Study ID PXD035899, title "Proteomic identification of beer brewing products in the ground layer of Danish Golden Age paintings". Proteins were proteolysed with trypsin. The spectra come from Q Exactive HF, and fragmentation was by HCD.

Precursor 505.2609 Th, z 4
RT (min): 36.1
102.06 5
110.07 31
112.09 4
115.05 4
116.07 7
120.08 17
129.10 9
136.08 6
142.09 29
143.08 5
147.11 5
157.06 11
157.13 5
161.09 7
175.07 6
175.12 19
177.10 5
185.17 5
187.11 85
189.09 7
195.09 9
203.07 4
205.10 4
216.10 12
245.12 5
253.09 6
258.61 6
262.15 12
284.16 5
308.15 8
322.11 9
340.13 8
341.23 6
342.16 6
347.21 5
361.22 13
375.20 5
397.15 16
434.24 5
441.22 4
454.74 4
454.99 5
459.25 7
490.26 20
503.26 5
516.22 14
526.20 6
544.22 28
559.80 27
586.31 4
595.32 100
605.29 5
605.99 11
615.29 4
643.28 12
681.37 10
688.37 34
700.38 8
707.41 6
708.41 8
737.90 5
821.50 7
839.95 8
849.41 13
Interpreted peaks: 175.12 y_1 | 262.15 y_2 | 361.22 y_3 | 490.26 y_4 | 605.29 y_5 | 849.41 y_7 | 503.26 y_8++ | 559.80 y_9++ | 595.32 y_10++ | 688.37 y_11++ | 459.25 y_11+++ | 737.90 y_12++ | 839.95 y_14++ | 605.99 y_15+++ | 454.74 y_15++++ | 203.07 b_2 | 340.13 b_3 | 397.15 b_4 | 544.22 b_5 | 643.28 b_6 | 245.12 y_2-NH3 | 586.31 y_10-H2O++ | 322.11 b_3-H2O | 526.20 b_5-H2O | 175.07 a_2 | 516.22 a_5 | 615.29 a_6 | 177.10 internal-GF-CO | 187.11 internal-VS | 195.09 internal-HG | 205.10 internal-GF | 253.09 internal-DH | 341.23 internal-ALR | 342.16 internal-HGF | 441.22 internal-HGFV | 102.06 immonium E | 110.07 immonium H | 112.09 immonium R-NH3 | 120.08 immonium F | 454.99 y_15++++ M+1
Candidate sequences:
#1 SDHGFVK[+58.0055]ALRPFDEVSR 75%
Precursor neutral mass: 2017.014 Da